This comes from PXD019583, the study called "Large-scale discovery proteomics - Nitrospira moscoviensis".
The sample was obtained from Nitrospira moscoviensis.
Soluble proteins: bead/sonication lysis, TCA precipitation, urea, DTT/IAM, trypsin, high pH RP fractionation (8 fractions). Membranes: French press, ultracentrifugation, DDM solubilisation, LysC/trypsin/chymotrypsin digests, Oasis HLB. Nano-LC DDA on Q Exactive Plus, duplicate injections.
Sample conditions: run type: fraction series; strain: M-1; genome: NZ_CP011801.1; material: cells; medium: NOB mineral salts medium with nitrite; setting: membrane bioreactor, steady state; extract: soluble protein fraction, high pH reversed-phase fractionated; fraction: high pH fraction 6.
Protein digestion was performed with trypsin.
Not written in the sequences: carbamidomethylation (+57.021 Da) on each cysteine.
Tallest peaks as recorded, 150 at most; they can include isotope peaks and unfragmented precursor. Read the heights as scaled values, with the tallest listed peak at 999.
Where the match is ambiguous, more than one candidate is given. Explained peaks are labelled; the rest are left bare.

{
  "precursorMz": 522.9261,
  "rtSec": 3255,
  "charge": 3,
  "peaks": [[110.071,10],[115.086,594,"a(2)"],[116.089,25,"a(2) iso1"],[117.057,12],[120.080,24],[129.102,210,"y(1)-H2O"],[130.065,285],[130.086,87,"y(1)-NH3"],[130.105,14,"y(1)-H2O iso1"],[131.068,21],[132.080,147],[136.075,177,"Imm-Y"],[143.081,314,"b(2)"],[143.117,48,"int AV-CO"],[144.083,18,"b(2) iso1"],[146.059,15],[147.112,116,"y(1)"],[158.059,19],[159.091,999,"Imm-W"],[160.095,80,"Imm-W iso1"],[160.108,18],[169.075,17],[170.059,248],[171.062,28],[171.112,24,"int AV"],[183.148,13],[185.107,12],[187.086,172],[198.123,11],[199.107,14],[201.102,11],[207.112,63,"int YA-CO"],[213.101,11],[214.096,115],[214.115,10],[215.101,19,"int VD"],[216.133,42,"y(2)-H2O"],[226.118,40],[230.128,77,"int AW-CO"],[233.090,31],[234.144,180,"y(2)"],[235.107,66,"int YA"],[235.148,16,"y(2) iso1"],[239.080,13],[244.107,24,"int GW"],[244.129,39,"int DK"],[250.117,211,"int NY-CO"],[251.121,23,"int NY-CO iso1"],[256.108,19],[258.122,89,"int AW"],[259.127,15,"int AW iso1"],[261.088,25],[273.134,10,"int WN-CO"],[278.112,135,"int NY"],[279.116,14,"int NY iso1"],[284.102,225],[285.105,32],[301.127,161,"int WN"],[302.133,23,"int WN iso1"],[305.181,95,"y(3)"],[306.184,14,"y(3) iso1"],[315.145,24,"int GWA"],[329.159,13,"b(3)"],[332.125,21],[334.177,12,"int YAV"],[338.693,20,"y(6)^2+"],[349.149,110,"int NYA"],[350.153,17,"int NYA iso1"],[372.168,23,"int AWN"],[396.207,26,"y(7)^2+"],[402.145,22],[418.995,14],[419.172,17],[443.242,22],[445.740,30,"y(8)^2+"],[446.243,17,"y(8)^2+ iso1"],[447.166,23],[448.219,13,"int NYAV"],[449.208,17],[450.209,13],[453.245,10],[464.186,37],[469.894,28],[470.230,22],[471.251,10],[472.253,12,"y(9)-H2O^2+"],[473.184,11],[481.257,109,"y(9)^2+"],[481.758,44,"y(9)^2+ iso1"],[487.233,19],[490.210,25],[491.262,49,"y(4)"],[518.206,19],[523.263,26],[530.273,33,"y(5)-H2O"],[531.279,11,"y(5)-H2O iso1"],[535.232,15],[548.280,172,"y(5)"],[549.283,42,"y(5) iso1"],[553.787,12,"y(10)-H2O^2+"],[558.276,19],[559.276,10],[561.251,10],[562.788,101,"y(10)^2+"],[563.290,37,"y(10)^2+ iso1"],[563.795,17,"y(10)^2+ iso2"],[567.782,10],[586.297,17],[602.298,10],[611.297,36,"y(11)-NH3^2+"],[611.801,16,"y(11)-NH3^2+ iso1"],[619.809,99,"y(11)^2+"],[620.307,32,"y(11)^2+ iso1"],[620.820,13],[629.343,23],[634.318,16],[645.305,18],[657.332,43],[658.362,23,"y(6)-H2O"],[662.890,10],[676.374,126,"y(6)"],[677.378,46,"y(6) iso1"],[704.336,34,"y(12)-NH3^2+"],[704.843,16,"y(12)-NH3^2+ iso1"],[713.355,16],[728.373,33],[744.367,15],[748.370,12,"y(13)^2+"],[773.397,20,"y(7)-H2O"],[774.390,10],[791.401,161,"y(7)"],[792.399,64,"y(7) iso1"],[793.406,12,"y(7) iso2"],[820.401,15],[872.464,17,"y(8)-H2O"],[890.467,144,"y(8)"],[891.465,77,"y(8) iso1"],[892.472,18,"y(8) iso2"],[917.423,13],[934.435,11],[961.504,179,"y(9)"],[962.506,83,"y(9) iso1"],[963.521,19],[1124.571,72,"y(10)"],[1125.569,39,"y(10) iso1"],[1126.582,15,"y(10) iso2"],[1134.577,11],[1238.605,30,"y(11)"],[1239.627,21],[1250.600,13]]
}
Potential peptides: {"AAWNYAVDKGWASK": 0.99}
Modifications: none | Theoretical neutral mass: 1565.7627 Da | Precursor mass error: -4.0 ppm | Explained intensity: 73% | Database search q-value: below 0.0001 | Organism: Nitrospira moscoviensis | Observed mass: 1565.756 Da